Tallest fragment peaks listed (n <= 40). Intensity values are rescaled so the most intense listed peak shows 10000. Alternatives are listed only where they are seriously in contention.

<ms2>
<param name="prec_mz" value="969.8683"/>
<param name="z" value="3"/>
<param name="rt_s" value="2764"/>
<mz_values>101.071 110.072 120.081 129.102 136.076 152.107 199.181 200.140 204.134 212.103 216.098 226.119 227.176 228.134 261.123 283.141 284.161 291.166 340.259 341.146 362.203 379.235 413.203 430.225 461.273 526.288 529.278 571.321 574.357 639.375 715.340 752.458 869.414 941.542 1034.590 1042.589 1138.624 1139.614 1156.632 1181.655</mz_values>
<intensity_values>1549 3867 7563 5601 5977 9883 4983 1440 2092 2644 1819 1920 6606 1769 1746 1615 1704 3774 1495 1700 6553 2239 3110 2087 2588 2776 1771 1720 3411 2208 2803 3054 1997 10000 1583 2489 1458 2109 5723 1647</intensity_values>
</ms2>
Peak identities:
  204.134 y2
  291.166 y3
  362.203 y4
  461.273 y5
  574.357 y6
  941.542 y10
  1042.589 y11
  1156.632 y12
  227.176 b2
  340.259 b3
  752.458 b6
  1034.590 b9
  1181.655 b10
  129.102 y1-18
  1138.624 y12-18
  1139.614 y12-17
  199.181 a2
  200.140 internal-IN-28
  212.103 internal-PN
  216.098 internal-NT
  226.119 internal-PQ
  228.134 internal-IN
  283.141 internal-PQG
  284.161 internal-SK[Crotonyl]
  413.203 internal-SK[Crotonyl]E
  526.288 internal-LSK[Crotonyl]E
  529.278 internal-PQGFV
  101.071 Imm-Q
  120.081 Imm-F
Interpretation: IILSK[Crotonyl]EPQGFVADATINTPNGVLVASGK
Confidence: 40%
Lower-ranked matches: other (prob. 60%)

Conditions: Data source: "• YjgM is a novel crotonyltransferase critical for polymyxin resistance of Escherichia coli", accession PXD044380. The analysed material came from Escherichia coli. Experimental condition: material: whole-cell protein; genotype: wild type; extract: crotonyl-lysine peptide enrichment. The digestion used trypsin. Instrument and fragmentation method: Q Exactive, HCD.